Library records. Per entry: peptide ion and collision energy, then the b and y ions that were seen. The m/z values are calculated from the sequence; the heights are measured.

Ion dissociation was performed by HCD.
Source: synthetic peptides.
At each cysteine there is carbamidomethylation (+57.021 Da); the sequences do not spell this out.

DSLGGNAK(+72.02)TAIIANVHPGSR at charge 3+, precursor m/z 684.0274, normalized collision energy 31
mz:175.119 int:32 label:y1 | mz:203.066 int:38 label:b2 | mz:262.151 int:4 label:y2 | mz:277.146 int:9 label:y5++ | mz:316.150 int:17 label:b3 | mz:319.172 int:11 label:y3
mz:326.680 int:1 label:y6++ | mz:373.172 int:9 label:b4 | mz:408.198 int:4 label:b8++ | mz:416.225 int:100 label:y4 | mz:419.220 int:8 label:y8++ | mz:430.193 int:1 label:b5
mz:475.762 int:14 label:y9++ | mz:532.304 int:8 label:y10++ | mz:544.236 int:5 label:b6 | mz:553.284 int:51 label:y5 | mz:567.823 int:13 label:y11++ | mz:618.346 int:26 label:y12++
mz:642.843 int:1 label:b13++ | mz:652.353 int:17 label:y6 | mz:718.404 int:22 label:y13++ | mz:753.923 int:10 label:y14++ | mz:766.395 int:27 label:y7 | mz:810.944 int:1 label:y15++
mz:815.389 int:1 label:b8 | mz:837.433 int:62 label:y8 | mz:839.455 int:25 label:y16++ | mz:866.455 int:7 label:b17++ | mz:867.966 int:33 label:y17++ | mz:916.437 int:2 label:b9
mz:924.508 int:1 label:y18++ | mz:938.482 int:5 label:b19++ | mz:950.517 int:55 label:y9 | mz:987.474 int:2 label:b10 | mz:1063.601 int:26 label:y10 | mz:1134.638 int:22 label:y11
mz:1235.686 int:20 label:y12 | mz:1435.802 int:3 label:y13

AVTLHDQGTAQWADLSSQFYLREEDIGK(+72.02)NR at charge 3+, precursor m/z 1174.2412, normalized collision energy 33
mz:171.113 int:32 label:b2 | mz:175.119 int:96 label:y1 | mz:272.160 int:48 label:b3 | mz:522.303 int:26 label:b5 | mz:637.330 int:29 label:b6 | mz:659.383 int:100 label:y5
mz:765.389 int:20 label:b7 | mz:1014.013 int:72 label:y16++ | mz:1107.045 int:23 label:y18++ | mz:1200.085 int:30 label:y19++ | mz:1299.633 int:33 label:y21++ | mz:1350.157 int:35 label:y22++
mz:1378.667 int:72 label:y23++ | mz:1379.670 int:40 label:b13 | mz:1442.697 int:45 label:y24++ | mz:1500.210 int:69 label:y25++ | mz:1568.740 int:22 label:y26++

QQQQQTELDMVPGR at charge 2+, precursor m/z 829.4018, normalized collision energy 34
mz:175.119 int:100 label:y1 | mz:257.124 int:11 label:b2 | mz:329.193 int:26 label:y3 | mz:385.183 int:4 label:b3 | mz:559.302 int:11 label:y5 | mz:641.300 int:4 label:b5
mz:674.329 int:5 label:y6 | mz:916.456 int:6 label:y8 | mz:1017.503 int:11 label:y9 | mz:1099.501 int:4 label:b9 | mz:1145.562 int:5 label:y10 | mz:1401.679 int:4 label:y12

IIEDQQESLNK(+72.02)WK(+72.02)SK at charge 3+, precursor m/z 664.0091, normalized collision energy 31
mz:147.113 int:45 label:y1 | mz:227.175 int:78 label:b2 | mz:234.145 int:94 label:y2 | mz:310.674 int:3 label:y4++ | mz:356.218 int:15 label:b3 | mz:410.732 int:7 label:y5++
mz:434.261 int:83 label:y3 | mz:467.753 int:6 label:y6++ | mz:471.245 int:10 label:b4 | mz:524.295 int:20 label:y7++ | mz:599.304 int:15 label:b5 | mz:620.340 int:93 label:y4
mz:632.333 int:5 label:y9++ | mz:685.844 int:1 label:b11++ | mz:727.362 int:20 label:b6 | mz:820.456 int:43 label:y5 | mz:856.405 int:16 label:b7 | mz:882.426 int:5 label:y13++
mz:934.499 int:100 label:y6 | mz:943.437 int:2 label:b8 | mz:1047.583 int:24 label:y7 | mz:1056.521 int:2 label:b9 | mz:1134.615 int:26 label:y8 | mz:1170.564 int:3 label:b10
mz:1263.658 int:5 label:y9 | mz:1370.680 int:4 label:b11 | mz:1391.717 int:4 label:y10 | mz:1634.802 int:2 label:y12

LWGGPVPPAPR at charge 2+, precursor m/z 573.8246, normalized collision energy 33
mz:175.119 int:9 label:y1 | mz:269.161 int:8 label:y5++ | mz:272.172 int:24 label:y2 | mz:300.171 int:10 label:b2 | mz:414.214 int:2 label:b4 | mz:440.262 int:4 label:y4
mz:537.314 int:47 label:y5 | mz:610.335 int:1 label:b6 | mz:636.383 int:3 label:y6 | mz:733.436 int:19 label:y7 | mz:790.457 int:11 label:y8 | mz:847.478 int:100 label:y9
mz:1033.558 int:4 label:y10